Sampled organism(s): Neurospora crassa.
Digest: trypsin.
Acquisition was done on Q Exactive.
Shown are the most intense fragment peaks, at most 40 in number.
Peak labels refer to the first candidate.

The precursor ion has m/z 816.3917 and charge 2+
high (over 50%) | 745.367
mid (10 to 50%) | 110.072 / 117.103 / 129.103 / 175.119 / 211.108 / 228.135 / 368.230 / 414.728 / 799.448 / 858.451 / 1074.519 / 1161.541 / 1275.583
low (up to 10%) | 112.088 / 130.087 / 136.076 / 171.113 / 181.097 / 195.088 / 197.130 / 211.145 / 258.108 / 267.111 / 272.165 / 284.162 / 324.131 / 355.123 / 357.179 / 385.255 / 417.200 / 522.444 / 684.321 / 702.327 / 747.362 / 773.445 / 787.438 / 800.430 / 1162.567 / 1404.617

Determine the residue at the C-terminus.
Arginine, symbol R.

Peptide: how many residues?
15 residues in total.

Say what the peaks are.
y1+: 175.119
y7+: 745.367
y8+: 858.451
y10+: 1074.519
y11+: 1161.541
y12+: 1275.583
y13+: 1404.617
b2+: 228.135
b3+: 357.179
b2-NH3+: 211.108
internal-IP: 211.145
internal-QE: 258.108
internal-SSEI: 417.200
imm. R-NH3: 112.088

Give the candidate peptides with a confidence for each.
VQENSSEIPTGSMPR - 0.99

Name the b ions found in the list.
b2 and b3.

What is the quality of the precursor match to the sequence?
Theory gives m/z 816.3883; the error is then +4.1 ppm.